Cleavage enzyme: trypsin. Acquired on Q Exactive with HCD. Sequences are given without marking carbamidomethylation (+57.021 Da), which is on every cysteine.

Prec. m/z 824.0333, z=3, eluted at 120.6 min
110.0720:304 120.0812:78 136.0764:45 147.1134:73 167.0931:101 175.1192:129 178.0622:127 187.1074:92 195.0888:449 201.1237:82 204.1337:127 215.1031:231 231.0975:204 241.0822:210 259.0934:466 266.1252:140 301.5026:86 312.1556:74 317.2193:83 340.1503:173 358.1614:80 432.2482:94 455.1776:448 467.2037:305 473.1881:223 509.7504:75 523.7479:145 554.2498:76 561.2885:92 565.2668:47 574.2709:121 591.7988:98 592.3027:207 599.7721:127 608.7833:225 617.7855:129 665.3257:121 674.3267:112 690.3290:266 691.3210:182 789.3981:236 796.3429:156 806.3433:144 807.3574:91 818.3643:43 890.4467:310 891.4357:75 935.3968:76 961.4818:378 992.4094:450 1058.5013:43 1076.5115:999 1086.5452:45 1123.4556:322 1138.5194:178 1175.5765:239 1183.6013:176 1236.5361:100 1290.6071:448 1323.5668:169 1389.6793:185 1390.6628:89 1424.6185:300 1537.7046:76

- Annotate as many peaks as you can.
  110.0720 Imm-H | 167.0931 a2+ | 175.1192 y1+ | 195.0888 b2+ | 266.1252 b3+ | 467.2037 b8++ | 523.7479 b9++ | 565.2668 b10-H2O++ | 574.2709 b10++ | 608.7833 b11-H2O++ | 617.7855 b11++ | 665.3257 b12-H2O++ | 674.3267 b12++ | 691.3210 y5+ | 796.3429 b7+ | 806.3433 y6+ | 818.3643 p-NH3+++ | 935.3968 y7+ | 992.4094 y8+ | 1123.4556 y9+ | 1138.5194 y19++ | 1236.5361 y10+ | 1323.5668 y11+ | 1424.6185 y12+ | 1537.7046 y13+

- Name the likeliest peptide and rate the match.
  - GHAECLQHLTSLMGEDCLNER - very high

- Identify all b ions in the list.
  b2, b3, b7, b8, b9, b10, b11 and b12.